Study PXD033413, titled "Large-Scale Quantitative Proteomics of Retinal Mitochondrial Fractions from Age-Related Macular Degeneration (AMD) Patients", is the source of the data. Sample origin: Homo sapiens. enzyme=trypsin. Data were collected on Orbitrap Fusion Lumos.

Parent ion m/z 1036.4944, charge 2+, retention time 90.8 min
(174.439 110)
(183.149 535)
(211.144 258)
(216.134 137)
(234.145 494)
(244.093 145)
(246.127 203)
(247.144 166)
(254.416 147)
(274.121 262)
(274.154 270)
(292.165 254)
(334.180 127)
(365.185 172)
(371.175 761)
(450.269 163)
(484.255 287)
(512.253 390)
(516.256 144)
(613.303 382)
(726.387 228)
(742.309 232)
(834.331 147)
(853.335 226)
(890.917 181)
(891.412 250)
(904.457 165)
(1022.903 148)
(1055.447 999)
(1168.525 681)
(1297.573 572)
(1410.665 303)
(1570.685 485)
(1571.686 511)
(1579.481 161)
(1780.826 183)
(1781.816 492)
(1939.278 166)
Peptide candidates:
1) KYPIC[+57.0215]IELGQQDDFMSK [0.99]
Mods: carbamidomethylation on C5; Explained intensity: 80%; Backbone bonds with an ion: 10 of 16; Source protein: Testis-expressed protein 2 (TEX2, Q8IWB9); Taxon: Homo sapiens; Observed mass: 2070.974 Da
Fragment ions: int(PI-28) (183.149) | int(PI) (211.144) | y2-18 (216.134) | y2 (234.145) | int(QD) (244.093) | int(IC[+57.0215]-28) (246.127) | int(IC[+57.0215]) (274.121) | b2-18 (274.154) | b2 (292.165) | y3 (365.185) | int(PIC[+57.0215]) (371.175) | y4 (512.253) | int(PIC[+57.0215]IE) (613.303) | int(PIC[+57.0215]IEL) (726.387) | y6 (742.309) | y7-17 (853.335) | y15^2 (890.917) | y15^2 13C (891.412) | b7 (904.457) | y9 (1055.447) | y10 (1168.525) | y11 (1297.573) | y12 (1410.665) | y13 (1570.685) | y13 13C (1571.686) | y15 (1780.826)